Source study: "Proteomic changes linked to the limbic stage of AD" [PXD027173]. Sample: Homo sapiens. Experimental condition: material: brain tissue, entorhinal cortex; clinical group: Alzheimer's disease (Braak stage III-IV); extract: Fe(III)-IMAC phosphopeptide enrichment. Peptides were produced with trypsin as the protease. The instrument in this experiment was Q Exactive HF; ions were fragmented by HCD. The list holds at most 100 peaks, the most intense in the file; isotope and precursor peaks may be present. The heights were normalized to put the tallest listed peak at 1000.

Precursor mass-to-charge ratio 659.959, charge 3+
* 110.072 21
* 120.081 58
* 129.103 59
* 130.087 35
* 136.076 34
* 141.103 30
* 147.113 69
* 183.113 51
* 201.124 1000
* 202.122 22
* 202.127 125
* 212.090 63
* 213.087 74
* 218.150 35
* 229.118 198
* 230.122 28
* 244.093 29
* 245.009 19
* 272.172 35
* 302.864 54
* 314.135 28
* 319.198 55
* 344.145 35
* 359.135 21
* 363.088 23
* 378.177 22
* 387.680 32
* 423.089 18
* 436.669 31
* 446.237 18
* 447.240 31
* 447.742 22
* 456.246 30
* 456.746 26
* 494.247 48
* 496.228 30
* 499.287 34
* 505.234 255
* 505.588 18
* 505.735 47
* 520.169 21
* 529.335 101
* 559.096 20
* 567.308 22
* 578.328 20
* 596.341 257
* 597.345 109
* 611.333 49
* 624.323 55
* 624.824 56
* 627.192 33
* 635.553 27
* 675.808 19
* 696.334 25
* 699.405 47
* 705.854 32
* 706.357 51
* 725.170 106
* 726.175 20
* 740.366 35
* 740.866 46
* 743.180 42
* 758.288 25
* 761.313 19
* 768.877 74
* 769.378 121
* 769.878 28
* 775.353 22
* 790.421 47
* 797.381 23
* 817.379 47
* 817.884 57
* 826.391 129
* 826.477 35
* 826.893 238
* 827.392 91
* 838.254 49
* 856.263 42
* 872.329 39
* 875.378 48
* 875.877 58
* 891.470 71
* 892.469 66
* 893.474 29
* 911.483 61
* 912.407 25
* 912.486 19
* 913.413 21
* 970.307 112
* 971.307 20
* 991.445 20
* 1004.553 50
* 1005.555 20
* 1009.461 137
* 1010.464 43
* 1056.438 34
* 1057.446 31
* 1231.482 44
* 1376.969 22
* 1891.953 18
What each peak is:
  110.07 Imm-H
  129.10 y1-H2O
  130.09 y1-NH3
  136.08 Imm-Y
  147.11 y1
  201.12 a2
  202.13 a2 M+1
  229.12 b2
  230.12 b2 M+1
  244.09 int. DQ
  344.15 b3
  446.24 y9 2+
  499.29 y5
  578.33 y6-H2O
  596.34 y6
  597.35 y6 M+1
  624.32 y12 2+
  624.82 y12 2+ M+1
  705.85 y13 2+
  706.36 y13 2+ M+1
  740.37 y14-H3PO4 2+
  740.87 y14-H3PO4 2+ M+1
  768.88 y15-H3PO4 2+
  769.38 y15-H3PO4 2+ M+1
  769.88 y15-H3PO4 2+ M+2
  790.42 y8
  826.39 y16-H3PO4 2+
  826.89 y16-H3PO4 2+ M+1
  827.39 y16-H3PO4 2+ M+2
  875.38 y16 2+
  875.88 y16 2+ M+1
  891.47 y9
  892.47 y9 M+1
  893.47 y9 M+2
  1004.55 y10
  1005.56 y10 M+1
Candidates, best first: {"DLDGS[Phospho]YDQLTGHPPGPTK": "99%"}
Mods: phosphorylation on S5
Calculated mass: 1976.8517 Da
Share of listed intensity explained: 56%
Bond coverage: 10 of 17
Protein's organism: Homo sapiens
Observed mass: 1976.855 Da